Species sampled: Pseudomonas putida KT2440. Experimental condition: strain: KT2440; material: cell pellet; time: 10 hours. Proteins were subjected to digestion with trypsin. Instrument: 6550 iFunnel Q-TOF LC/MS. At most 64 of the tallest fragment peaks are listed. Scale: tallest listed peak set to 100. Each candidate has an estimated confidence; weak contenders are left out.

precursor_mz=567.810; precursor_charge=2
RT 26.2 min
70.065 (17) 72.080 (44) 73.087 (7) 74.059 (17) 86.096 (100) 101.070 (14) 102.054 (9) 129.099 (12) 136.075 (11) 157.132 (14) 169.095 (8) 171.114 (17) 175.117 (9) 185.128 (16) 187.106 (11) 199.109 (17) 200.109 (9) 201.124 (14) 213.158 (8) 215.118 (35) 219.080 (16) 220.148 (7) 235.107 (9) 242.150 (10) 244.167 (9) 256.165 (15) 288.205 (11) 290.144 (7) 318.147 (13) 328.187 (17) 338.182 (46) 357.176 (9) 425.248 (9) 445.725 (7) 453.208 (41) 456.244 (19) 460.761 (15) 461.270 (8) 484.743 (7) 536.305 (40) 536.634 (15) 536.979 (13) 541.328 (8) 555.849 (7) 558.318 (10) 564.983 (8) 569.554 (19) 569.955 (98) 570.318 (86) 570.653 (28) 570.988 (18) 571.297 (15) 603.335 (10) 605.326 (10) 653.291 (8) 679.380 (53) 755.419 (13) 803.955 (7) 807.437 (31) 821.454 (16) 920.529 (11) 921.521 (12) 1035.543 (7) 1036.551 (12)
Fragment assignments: 175.117 y1, 338.182 y2, 453.208 y3, 679.380 y5, 807.437 y6, 920.529 y7, 460.761 y7++, 1035.543 y8, 328.187 b3, 456.244 b4, 187.106 a2, 357.176 internal DLQ, 72.080 imm. V, 86.096 imm. L/I, 101.070 imm. Q, 136.075 imm. Y
Call: VDLQILDYR
Match confidence: 0.99
Bond coverage: 7 of 8; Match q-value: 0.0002; Neutral mass: 1133.605 Da